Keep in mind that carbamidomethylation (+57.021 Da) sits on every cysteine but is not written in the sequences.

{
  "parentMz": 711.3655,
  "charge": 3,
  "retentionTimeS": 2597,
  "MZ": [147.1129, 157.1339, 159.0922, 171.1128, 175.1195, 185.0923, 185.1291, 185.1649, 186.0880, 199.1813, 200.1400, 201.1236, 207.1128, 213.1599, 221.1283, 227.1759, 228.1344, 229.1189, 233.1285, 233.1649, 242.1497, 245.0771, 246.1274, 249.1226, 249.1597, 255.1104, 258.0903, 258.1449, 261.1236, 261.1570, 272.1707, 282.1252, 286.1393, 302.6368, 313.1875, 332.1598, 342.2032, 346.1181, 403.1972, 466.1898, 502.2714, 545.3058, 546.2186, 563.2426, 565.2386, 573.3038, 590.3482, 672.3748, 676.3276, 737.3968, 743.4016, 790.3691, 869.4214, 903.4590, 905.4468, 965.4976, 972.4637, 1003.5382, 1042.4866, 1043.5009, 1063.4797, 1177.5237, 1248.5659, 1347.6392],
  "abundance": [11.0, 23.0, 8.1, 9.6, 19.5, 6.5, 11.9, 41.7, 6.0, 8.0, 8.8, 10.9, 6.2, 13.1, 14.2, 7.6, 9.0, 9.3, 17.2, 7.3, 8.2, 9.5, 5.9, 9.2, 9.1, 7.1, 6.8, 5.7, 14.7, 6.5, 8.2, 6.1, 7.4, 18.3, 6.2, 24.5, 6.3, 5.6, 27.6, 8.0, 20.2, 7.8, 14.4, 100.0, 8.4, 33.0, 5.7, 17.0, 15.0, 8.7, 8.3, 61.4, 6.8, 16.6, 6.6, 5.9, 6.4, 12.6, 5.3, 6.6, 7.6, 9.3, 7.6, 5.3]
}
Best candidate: LVPYAAVAVANCINIPCMR 99%
Error: +0.3 ppm | Matched intensity: 51% | Species: Echinococcus multilocularis | Residues the ladder does not order: L1-V2, P3-A8, C17-M18
Explained peaks: {"y1+": 175.12, "y3+": 466.19, "y4+": 563.24, "y4++": 282.13, "y5+": 676.33, "y6+": 790.37, "y7+": 903.46, "y8+": 1063.48, "y9+": 1177.52, "y10+": 1248.57, "y11+": 1347.64, "b2+": 213.16, "y4-NH3+": 546.22, "a2+": 185.16, "internal AAV": 242.15, "internal AAVA": 313.19, "internal PYA": 332.16, "internal ANC": 346.12, "internal PYAA": 403.20, "internal PYAAVA": 573.30}

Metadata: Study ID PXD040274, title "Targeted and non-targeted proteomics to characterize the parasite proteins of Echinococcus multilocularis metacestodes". The sample was taken from Echinococcus multilocularis. Recorded for this sample: material: metacestode vesicle tissue; method: nanoLC C18, Q Exactive, data-dependent label-free. Protease used: trypsin. MS2 fragmentation method: HCD.